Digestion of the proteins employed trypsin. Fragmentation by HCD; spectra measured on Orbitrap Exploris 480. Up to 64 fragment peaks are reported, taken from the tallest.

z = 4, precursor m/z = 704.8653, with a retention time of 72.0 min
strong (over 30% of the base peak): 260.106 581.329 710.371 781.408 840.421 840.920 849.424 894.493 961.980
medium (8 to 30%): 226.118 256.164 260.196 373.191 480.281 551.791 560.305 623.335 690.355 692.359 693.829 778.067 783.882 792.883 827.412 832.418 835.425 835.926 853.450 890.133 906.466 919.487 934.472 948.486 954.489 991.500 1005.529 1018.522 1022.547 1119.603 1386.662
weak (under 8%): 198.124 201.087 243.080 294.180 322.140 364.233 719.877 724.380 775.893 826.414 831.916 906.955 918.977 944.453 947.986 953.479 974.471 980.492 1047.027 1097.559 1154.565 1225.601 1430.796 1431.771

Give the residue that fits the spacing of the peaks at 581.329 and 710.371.
Difference 129.042, in line with glutamate (E) (residue mass 129.043).

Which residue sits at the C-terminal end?
Residue: lysine (K).

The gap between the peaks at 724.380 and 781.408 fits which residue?
gap=57.028; residue=glycine (G); residue mass=57.021

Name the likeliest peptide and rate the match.
* MQLLHTGQAGPDHPTLPQLAETGYLK (confidence 0.99)

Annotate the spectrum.
ion	m/z
y2	260.20
y4	480.28
y5	581.33
y6	710.37
y8	894.49
y9	1022.55
y10	1119.60
y10++	560.31
y13	1430.80
y17++	918.98
y18++	954.49
y20++	1047.03
y21++	1097.56
b2	260.11
b3	373.19
b5	623.34
b6	724.38
b7	781.41
b9	980.49
b13	1386.66
b13++	693.83
b15++	792.88
b16++	849.42
b18++	961.98
b19++	1018.52
y6-H2O	692.36
y9-NH3	1005.53
y10-NH3++	551.79
b2-NH3	243.08
b15-H2O++	783.88
b16-H2O++	840.42
internal PQ-CO	198.12
internal AE	201.09
internal PQ	226.12
internal TGY	322.14
internal LLH	364.23
b16-H2O++ isotope	840.92

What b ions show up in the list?
b2, b3, b5, b6, b7, b9, b13, b15, b16, b18 and b19.

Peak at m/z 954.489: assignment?
The ion at m/z 954.489 is y18++, corresponding to the last 18 residues (AGPDHPTLPQLAETGYLK), charge 2+.

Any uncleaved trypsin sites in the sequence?
Count: 0.